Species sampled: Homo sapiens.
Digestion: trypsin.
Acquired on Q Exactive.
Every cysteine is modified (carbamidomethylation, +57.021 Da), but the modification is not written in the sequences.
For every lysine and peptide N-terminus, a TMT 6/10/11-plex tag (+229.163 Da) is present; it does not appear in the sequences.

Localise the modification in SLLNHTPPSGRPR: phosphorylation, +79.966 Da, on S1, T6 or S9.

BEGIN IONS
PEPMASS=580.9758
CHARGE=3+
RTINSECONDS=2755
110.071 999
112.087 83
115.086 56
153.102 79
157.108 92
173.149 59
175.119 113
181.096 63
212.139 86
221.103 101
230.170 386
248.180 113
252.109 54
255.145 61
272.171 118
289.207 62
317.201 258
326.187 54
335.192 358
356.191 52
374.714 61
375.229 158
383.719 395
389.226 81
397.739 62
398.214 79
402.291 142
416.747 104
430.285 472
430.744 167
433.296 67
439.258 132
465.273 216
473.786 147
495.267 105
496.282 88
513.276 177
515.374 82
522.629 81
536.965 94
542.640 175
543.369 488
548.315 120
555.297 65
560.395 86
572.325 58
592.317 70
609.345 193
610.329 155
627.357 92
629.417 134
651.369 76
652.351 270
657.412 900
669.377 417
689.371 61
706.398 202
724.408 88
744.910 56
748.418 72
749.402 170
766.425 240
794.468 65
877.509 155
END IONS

ion(s): y6^2 at 335.192, y7^2 at 383.719 and y6 at 669.377 | fits: T6 | does not fit: S9. A modification at T6 accounts for b2 at 430.285, b3 at 543.369 and b4 at 657.412, whereas one at S1 does not. Position of the modification: T6. Written out: SLLNHT[Phospho]PPSGRPR.

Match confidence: near certain, 99%
Matched peaks:
imm(H) 110.071
b4 657.412
b3 543.369
b2 430.285
y6 669.377
y7^2 383.719
tag ion 230.170
y6^2 335.192
y6-17 652.351
b1 317.201
y7 766.425
y7-17 749.402
b6-98 877.509
a2 402.291
a4 629.417
b6-98^2 439.258
parent-98^3 548.315
y2 272.171
y1 175.119
internal PPSGR 495.267
y1-18 157.108
imm(R-17) 112.087
a3 515.374
b5-17^2 389.226
internal PSGR 398.214
y6-18 651.369
y7-18 748.418
internal PPSGRP 592.317
y5-17 555.297
b5 794.468
a1 289.207
b5^2 397.739
y7-18^2 374.714
y2-17 255.145
y5 572.325
internal NH 252.109
y6-18^2 326.187